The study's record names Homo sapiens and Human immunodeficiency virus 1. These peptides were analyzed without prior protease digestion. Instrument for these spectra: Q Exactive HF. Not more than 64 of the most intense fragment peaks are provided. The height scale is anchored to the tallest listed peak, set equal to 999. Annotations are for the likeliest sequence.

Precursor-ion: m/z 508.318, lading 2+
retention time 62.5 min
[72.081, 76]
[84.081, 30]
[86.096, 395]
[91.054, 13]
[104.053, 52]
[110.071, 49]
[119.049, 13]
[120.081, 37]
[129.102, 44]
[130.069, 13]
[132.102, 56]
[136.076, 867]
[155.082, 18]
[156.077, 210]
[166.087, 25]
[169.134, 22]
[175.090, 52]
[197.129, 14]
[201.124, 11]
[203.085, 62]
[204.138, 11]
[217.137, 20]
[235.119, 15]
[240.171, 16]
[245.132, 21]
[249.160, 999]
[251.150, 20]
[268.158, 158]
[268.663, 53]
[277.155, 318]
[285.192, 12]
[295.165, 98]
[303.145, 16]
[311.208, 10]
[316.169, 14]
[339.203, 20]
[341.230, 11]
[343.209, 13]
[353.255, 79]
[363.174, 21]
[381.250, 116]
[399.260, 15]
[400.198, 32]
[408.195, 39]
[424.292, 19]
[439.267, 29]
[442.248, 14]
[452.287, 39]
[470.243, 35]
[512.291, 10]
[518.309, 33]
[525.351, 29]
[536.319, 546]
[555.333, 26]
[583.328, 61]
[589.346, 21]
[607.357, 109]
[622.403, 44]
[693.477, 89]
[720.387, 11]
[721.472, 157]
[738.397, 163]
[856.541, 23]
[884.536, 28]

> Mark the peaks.
72.081 -> immonium V, 86.096 -> immonium L/I, 132.102 -> y1, 136.076 -> immonium Y, 277.155 -> y2-H2O, 295.165 -> y2, 341.230 -> b3, 381.250 -> internal LAPV, 525.351 -> b5, 622.403 -> b6, 693.477 -> a7, 721.472 -> b7, 856.541 -> a8, 884.536 -> b8

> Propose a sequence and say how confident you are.
LARLAPVYL
Est. probability: 0.99

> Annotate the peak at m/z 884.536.
The ion b8 accounts for m/z 884.536: the first 8 residues (LARLAPVY), charge 1+.